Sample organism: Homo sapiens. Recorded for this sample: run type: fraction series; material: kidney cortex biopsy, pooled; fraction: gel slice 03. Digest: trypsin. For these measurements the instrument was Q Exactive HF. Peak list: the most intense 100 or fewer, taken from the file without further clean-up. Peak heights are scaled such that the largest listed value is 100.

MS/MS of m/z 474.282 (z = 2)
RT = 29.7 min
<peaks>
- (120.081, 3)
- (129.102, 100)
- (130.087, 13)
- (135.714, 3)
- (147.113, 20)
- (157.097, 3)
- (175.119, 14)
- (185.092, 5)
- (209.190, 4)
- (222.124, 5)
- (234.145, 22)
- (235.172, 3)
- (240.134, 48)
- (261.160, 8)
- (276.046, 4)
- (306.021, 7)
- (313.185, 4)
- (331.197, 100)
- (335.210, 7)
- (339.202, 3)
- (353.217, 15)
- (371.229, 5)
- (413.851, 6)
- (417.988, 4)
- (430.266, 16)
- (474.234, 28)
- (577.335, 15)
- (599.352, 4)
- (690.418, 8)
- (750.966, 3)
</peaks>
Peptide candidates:
#1 EKIFVPSK (99%)
Mods: none
Intensity explained: 81%
Bonds covered: 6 of 7
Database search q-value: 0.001
Protein: Collagen alpha-1(XII) chain (COL12A1, Q99715)
Species: Homo sapiens
Observed mass: 946.549 Da
Fragment annotation:
120.081	immonium F
129.102	y1-H2O
130.087	y1-NH3
147.113	y1
157.097	internal-PS-CO
185.092	internal-PS
234.145	y2
240.134	b2-H2O
261.160	internal-IF
313.185	y3-H2O
331.197	y3
353.217	b3-H2O
371.229	b3
430.266	y4
577.335	y5
599.352	b5-H2O
690.418	y6